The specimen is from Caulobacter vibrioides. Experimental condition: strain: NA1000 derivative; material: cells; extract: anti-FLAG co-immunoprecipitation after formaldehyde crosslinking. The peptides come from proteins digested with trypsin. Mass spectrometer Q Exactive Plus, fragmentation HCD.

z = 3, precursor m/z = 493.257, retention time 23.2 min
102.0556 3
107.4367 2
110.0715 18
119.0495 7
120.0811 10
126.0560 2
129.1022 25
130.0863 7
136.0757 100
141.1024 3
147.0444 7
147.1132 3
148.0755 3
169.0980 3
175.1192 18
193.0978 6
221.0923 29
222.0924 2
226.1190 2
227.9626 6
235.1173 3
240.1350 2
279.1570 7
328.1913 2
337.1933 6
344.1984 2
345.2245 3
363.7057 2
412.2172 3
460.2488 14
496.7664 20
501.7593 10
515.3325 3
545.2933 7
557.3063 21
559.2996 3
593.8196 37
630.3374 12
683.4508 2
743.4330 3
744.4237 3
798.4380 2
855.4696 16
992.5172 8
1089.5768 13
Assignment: YGAPPHGGLAPGIDR (prob. 99%)
Modified residues: none
Calculated monoisotopic mass: 1476.7474 Da
Bonds covered: 9 of 14
Species: Caulobacter vibrioides
Residues the ladder does not order: Y1-G2, G8-A10, G12-D14
Peak identities:
y1: 175.1192
y4: 460.2488
y5: 557.3063
y5 2+: 279.1570
y8: 798.4380
y9: 855.4696
y10: 992.5172
y10 2+: 496.7664
y11: 1089.5768
y11 2+: 545.2933
y12 2+: 593.8196
b2: 221.0923
a2: 193.0978
internal AP-CO: 141.1024
internal AP: 169.0980
internal GAP: 226.1190
internal PH: 235.1173
internal PPHGGL: 559.2996
Imm-H: 110.0715
Imm-Y: 136.0757